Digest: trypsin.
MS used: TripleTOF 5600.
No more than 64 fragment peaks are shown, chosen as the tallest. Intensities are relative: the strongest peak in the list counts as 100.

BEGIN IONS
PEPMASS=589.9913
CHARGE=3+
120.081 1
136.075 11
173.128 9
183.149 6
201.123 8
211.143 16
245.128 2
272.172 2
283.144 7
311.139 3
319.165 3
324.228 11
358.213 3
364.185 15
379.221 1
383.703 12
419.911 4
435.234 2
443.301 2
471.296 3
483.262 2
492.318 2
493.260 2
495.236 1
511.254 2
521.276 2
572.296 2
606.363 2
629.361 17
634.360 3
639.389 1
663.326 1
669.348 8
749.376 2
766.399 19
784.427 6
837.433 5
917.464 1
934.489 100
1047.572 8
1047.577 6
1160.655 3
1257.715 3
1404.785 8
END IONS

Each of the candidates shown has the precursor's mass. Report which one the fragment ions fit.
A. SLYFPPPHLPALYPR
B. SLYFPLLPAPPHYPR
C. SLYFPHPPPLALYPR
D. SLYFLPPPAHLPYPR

The peptide is SLYFPLLPAPPHYPR (B).

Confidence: 99%
What each peak is: 120.081 immonium F, 136.075 immonium Y, 173.128 a2, 183.149 int PL-CO, 201.123 b2, 211.143 int PL, 245.128 int FP, 272.172 y2, 283.144 int YF-CO, 311.139 int YF, 324.228 int PLL, 358.213 int FPL, 364.185 b3, 383.703 y6 2+, 435.234 y3, 471.296 int FPLL, 483.262 a4, 492.318 int PLLPA, 495.236 int PPHY, 511.254 b4, 521.276 int LYFP, 572.296 y4, 629.361 y11 2+, 663.326 int PAPPHY, 669.348 y5, 749.376 y6-NH3, 766.399 y6, 784.427 y13 2+, 837.433 y7, 917.464 y8-NH3, 934.489 y8, 1047.572 y9, 1160.655 y10, 1257.715 y11, 1404.785 y12